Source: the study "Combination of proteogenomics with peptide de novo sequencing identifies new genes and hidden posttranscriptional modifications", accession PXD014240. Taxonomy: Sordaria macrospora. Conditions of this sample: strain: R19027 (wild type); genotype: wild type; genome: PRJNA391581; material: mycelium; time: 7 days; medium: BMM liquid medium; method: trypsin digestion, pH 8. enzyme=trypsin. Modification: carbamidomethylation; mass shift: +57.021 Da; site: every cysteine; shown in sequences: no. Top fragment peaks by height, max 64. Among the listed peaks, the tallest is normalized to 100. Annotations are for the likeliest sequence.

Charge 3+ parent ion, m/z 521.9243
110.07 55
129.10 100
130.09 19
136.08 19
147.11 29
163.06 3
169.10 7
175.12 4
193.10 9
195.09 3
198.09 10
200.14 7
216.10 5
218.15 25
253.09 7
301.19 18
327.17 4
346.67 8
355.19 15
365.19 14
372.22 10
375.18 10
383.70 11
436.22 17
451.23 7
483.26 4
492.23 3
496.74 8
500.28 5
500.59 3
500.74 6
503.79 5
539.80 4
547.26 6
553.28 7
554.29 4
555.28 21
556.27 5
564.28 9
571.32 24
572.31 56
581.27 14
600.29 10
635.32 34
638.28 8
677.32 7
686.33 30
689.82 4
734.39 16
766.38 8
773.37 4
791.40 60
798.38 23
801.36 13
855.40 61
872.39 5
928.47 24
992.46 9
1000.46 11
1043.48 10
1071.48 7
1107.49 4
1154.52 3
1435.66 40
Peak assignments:
- 129.10: y1-H2O+
- 130.09: y1-NH3+
- 136.08: immonium Y
- 147.11: y1+
- 169.10: b2-NH3+
- 195.09: internal-HG
- 198.09: internal-GSA-H2O
- 200.14: y2-H2O+
- 216.10: internal-GSA
- 218.15: y2+
- 253.09: internal-DH
- 301.19: y3-CH4SO+
- 327.17: b4-NH3+
- 346.67: b7-NH3++
- 355.19: b7++
- 365.19: y3+
- 372.22: y4-CH4SO+
- 375.18: b8-NH3++
- 383.70: b8++
- 436.22: y4+
- 492.23: b10-NH3++
- 496.74: y9++
- 500.28: y5-CH4SO+
- 500.59: precursor-CH4SO+++
- 500.74: b10++
- 547.26: y5-NH3+
- 554.29: b6-H2O+
- 555.28: b6-NH3+
- 564.28: y5+
- 571.32: y6-CH4SO+
- 572.31: b6+
- 600.29: b12++
- 635.32: y6+
- 689.82: y13++
- 734.39: y7-CH4SO+
- 766.38: b8+
- 791.40: y8-CH4SO+
- 798.38: y7+
- 855.40: y8+
- 928.47: y9-CH4SO+
- 992.46: y9+
- 1107.49: y10+
- 1435.66: y14+
Call: KGSALDHGYAQAM(ox)AK, 99%
Modified residues: oxidation on M13
Elemental formula: C66H106N20O22S
Error: -0.0 ppm
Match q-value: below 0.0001
Source protein: TPR domain protein (SMACR_09518, A0A8S8ZQ85)
Taxon: Sordaria macrospora
Stretches of unproven order: S3-L5